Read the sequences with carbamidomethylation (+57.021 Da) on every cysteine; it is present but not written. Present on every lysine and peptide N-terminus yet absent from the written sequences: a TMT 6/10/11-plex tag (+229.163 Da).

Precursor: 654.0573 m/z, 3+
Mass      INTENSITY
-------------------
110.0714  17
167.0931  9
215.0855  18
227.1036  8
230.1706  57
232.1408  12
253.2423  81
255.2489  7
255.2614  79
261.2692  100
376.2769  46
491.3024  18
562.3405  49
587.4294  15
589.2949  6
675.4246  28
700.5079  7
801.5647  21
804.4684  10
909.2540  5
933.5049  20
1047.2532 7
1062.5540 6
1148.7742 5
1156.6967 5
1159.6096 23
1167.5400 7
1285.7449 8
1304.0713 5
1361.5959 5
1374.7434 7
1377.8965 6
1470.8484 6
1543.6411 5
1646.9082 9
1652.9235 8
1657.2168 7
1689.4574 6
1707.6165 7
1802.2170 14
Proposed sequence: KLTPEEEIADK, 99%
PTMs: only the fixed ones | Elemental formula: C79[13C]12H153N16[15N]3O27 | Calculated monoisotopic mass: 1959.1497 Da | Mass error: +0.2 ppm | Intensity explained: 41% | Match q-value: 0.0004 | Taxon: Mytilus galloprovincialis | Precursor neutral mass: 1959.150 Da
Explained peaks:
* 230.17 = intact tag
* 376.28 = y1
* 491.30 = y2
* 562.34 = y3
* 587.43 = b1
* 675.42 = y4
* 700.51 = b2
* 801.56 = b3
* 804.47 = y5
* 933.50 = y6
* 1062.55 = y7
* 1156.70 = b6
* 1159.61 = y8
* 1285.74 = b7

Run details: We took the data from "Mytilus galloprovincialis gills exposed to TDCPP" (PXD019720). The origin of the sample is Mytilus galloprovincialis. Conditions of this sample: run type: fraction series; material: gills; mixed conditions: control, solvent control (acetone) and TDCPP 10 µg/L at 7 and 28 days; extract: high pH reversed-phase peptide fraction; fraction: fraction 3. The proteins underwent trypsin digestion. Acquired on LTQ Orbitrap Elite.